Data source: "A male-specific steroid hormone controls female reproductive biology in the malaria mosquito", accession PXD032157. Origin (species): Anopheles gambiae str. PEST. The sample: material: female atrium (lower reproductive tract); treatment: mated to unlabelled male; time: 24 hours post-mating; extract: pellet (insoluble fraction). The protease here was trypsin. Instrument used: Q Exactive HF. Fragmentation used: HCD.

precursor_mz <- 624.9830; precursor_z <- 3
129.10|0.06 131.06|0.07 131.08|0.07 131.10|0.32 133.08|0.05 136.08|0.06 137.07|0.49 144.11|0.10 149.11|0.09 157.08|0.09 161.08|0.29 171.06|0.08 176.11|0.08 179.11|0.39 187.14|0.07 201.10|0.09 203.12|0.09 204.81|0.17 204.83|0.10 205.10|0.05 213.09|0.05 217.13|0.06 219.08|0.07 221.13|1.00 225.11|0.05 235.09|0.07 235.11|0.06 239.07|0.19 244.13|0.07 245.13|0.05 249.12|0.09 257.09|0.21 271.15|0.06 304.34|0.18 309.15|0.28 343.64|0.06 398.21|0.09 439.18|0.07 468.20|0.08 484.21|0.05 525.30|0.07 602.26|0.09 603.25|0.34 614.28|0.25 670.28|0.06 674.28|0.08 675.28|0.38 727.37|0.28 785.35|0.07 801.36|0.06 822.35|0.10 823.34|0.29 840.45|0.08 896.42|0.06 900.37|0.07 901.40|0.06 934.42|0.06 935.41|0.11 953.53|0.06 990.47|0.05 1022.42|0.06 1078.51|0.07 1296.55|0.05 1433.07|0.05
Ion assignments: 398.21 y3 +HNK, 614.28 y5 +SE, 727.37 y6 +L, 840.45 y7 +I, 953.53 y8 +L, 249.12 b2 +TF, 129.10 y1-H2O, 244.13 y2-NH3, 221.13 a2
Likeliest peptide: TFSPEEQTLILSEHNK (90%)
Precursor mass error: +0.4 ppm | Matched intensity: 23% | Cleavages seen: 6 of 15 | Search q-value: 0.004 | From protein: Venom allergen-1 (1277030, Q7Q5I3) | Location: 61-76 | Species: Anopheles gambiae | Observed mass: 1871.927 Da | Order not fixed by the main ion series: T1-F2, S3-T8, S12-E13, H14-K16